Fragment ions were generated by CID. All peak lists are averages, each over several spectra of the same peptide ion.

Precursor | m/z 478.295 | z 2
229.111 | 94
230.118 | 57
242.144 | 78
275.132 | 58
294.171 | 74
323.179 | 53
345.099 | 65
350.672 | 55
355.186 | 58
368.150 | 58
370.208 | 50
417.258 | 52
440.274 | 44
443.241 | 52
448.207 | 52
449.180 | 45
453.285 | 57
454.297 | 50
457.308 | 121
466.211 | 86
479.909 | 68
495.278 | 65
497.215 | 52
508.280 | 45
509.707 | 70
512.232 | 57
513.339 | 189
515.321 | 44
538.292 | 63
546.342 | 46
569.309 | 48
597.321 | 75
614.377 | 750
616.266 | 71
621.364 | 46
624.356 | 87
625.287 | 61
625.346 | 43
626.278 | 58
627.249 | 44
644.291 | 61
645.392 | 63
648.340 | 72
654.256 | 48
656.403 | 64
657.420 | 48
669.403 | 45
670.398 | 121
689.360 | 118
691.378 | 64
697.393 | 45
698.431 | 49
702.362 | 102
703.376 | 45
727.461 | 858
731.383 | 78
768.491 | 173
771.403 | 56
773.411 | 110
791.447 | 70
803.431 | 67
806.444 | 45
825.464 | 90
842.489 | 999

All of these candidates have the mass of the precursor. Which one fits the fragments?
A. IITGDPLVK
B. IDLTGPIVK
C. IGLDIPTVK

B (IDLTGPIVK).

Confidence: 99%
Peak labels: b2 = 229.111; b4 = 443.241; y5 = 513.339; b6 = 597.321; y6 = 614.377; y7 = 727.461; b8-H2O = 791.447; y8-NH3 = 825.464; y8 = 842.489